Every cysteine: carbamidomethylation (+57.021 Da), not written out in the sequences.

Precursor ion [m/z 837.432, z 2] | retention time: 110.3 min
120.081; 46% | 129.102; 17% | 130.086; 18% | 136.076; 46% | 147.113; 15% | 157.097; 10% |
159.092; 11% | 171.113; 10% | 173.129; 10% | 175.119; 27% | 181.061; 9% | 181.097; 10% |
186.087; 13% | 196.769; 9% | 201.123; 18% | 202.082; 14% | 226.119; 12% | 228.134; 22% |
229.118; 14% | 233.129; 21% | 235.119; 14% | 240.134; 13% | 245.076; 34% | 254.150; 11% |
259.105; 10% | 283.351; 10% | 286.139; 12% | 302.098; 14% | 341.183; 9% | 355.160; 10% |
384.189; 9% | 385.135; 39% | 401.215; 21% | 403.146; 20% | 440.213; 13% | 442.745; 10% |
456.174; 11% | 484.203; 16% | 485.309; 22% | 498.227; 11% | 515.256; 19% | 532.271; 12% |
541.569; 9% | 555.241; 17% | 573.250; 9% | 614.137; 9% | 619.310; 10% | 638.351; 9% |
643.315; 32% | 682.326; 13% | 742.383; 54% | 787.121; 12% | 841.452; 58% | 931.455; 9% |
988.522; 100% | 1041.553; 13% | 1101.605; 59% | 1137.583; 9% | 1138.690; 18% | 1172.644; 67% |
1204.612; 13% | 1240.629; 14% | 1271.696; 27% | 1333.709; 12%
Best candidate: DEGTVALFVVQNPER - 0.99
Mods: none | Elemental formula: C73H116N20O25 | Matched intensity: 56% | Bonds covered: 12 of 14 | Organism: Dicentrarchus labrax | Residues whose order the peaks leave open: D1-E2, P13-E14
Ion assignments: y1 = 175.119 | y3 = 401.215 | y4 = 515.256 | y5 = 643.315 | y6 = 742.383 | y7 = 841.452 | y8 = 988.522 | y9 = 1101.605 | y10 = 1172.644 | b2 = 245.076 | b3 = 302.098 | b4 = 403.146 | b6 = 573.250 | y3-17 = 384.189 | y4-17 = 498.227 | b4-18 = 385.135 | b5-18 = 484.203 | b6-18 = 555.241 | internal-VA = 171.113 | internal-TV-28 = 173.129 | internal-TV = 201.123 | internal-VQ = 228.134 | imm(F) = 120.081

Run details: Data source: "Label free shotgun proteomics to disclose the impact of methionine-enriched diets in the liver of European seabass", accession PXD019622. Species: Dicentrarchus labrax. Recorded for this sample: material: liver; time: 85 days of feeding. Digestion: trypsin. Data were collected on Q Exactive.